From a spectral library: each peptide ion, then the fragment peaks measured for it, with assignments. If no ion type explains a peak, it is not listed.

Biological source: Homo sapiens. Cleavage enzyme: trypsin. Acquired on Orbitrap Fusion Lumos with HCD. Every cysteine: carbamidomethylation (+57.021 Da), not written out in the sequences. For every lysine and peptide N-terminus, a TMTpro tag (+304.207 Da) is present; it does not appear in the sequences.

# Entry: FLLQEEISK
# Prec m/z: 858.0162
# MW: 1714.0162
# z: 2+
MZ        int       assignment
-----------------------------
305.214   349       cleaved tag
424.288   314       a1
451.320   480       y1
452.283   1000      b1
537.372   108       a2
538.352   817       y2
565.367   895       b2
650.456   106       a3
651.437   356       y3
678.451   703       b3
762.470   82        y4-H2O
778.513   109       a4
780.479   322       y4
806.510   502       b4
849.008   71        parent-H2O++
849.504   101       parent-NH3++
891.508   74        y5-H2O
907.557   82        a5
909.521   425       y5
935.553   433       b5
1019.566  108       y6-H2O
1020.556  142       y6-NH3
1036.597  92        a6
1037.581  545       y6
1064.595  895       b6
1149.684  83        a7
1150.664  458       y7
1177.678  629       b7
1263.749  370       y8
1264.718  222       b8
Confidence in the match: confident

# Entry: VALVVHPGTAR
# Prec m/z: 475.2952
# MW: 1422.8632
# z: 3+
MZ        int       assignment
-----------------------------
110.072   479       immonium H
155.082   13        internal PG
158.093   13        y1-NH3
175.119   82        y1
209.140   21        internal VH-CO
229.130   12        y2-NH3
235.119   34        internal HP
237.135   34        internal VH
246.157   14        y2
251.143   69        y5++
256.130   28        internal PGT
305.215   12        cleaved tag
310.667   60        y6-H2O++
319.673   62        y6++
327.167   29        internal PGTA
347.205   16        y3
376.289   27        a1
387.199   14        y4-NH3
404.226   101       y4
404.284   126       b1
483.268   23        y5-H2O
484.252   90        y5-NH3
501.279   1000      y5
560.411   40        a3
588.405   563       b3
620.327   26        y6-H2O
621.313   12        y6-NH3
638.338   202       y6
659.479   40        a4
687.474   568       b4
737.406   131       y7
758.548   24        a5
786.542   283       b5
836.475   65        y8
949.559   38        y9
1020.596  84        y10
Confidence in the match: confident

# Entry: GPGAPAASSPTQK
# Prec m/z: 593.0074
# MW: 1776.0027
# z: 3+
MZ        int       assignment
-----------------------------
141.102   38        internal AP-CO
169.097   77        internal AP
171.113   55        internal PT-CO
181.097   12        internal PT-H2O
199.108   43        internal PT
230.114   13        internal TQ
240.134   76        internal APA
281.680   28        y2-NH3++
290.194   20        y2++
305.215   33        cleaved tag
309.156   144       internal PTQ-H2O
327.167   35        internal PTQ
340.717   34        y3++
362.236   57        b1
380.238   35        y4-H2O++
380.731   18        y4-NH3++
389.244   188       y4++
423.755   14        y5-H2O++
432.760   30        y5++
451.321   255       y1
516.311   115       b3
559.353   114       a4
561.368   17        y2-H2O
562.353   76        y2-NH3
579.380   188       y2
587.348   1000      b4
662.417   23        y3-H2O
680.427   162       y3
727.443   21        a6
755.438   146       b6
759.469   34        y4-H2O
760.459   14        y4-NH3
777.480   351       y4
798.480   16        a7
826.475   103       b7
864.512   43        y5
885.512   15        a8
895.496   39        b8-H2O
913.507   63        b8
951.543   41        y6
972.544   29        a9
982.528   70        b9-H2O
1000.539  69        b9
1022.581  14        y7
Confidence in the match: confident

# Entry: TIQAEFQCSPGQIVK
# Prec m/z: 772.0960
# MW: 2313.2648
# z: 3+
MZ        int       assignment
-----------------------------
120.081   282       immonium F
155.082   54        internal PG
201.087   95        internal AE
276.134   170       internal FQ
283.140   378       internal PGQ
305.215   51        cleaved tag
370.172   103       internal SPGQ
396.225   118       internal PGQI
406.262   143       b1
451.321   858       y1
464.793   54        y6-NH3++
473.307   257       y6++
519.347   276       b2
550.389   1000      y2
647.406   381       b3
663.473   359       y3
718.443   347       b4
791.529   80        y4
847.485   883       b5
848.555   151       y5
945.606   568       y6
994.553   404       b6
1032.635  91        y7
1122.612  274       b7
1192.663  57        y8
1282.641  222       b8
1351.668  94        b9-H2O
1369.673  173       b9
Confidence in the match: confident